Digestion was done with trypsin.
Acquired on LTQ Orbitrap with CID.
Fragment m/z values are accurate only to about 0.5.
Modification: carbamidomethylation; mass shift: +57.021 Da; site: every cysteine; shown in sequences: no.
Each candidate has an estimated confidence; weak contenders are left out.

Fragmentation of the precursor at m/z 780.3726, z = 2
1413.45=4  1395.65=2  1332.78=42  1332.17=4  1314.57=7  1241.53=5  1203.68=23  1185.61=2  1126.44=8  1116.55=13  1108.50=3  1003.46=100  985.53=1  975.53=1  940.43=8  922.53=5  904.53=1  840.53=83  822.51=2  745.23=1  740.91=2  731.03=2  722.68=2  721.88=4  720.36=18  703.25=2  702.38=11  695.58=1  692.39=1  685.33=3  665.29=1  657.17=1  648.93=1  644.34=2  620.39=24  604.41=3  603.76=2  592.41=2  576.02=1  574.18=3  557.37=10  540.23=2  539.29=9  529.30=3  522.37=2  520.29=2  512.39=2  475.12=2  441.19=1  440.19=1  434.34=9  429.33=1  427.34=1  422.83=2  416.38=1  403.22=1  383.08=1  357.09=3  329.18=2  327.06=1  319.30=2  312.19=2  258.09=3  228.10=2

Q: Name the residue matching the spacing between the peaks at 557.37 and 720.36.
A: A gap of 162.99 fits tyrosine (Y), residue mass 163.06.

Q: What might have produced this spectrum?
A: VQESLYGYWDTAK
Est. probability: 0.99

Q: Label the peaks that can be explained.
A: 434.34 is y4+; 620.39 is y5+; 840.53 is y7+; 1003.46 is y8+; 1116.55 is y9+; 1203.68 is y10+; 1332.78 is y11+; 731.03 is y12++; 228.10 is b2+; 357.09 is b3+; 557.37 is b5+; 720.36 is b6+; 940.43 is b8+; 1126.44 is b9+; 1241.53 is b10+; 1413.45 is b12+; 822.51 is y7-H2O+; 1185.61 is y10-H2O+; 721.88 is y12-H2O++; 539.29 is b5-H2O+; 702.38 is b6-H2O+; 922.53 is b8-H2O+; 1108.50 is b9-H2O+; 529.30 is a5+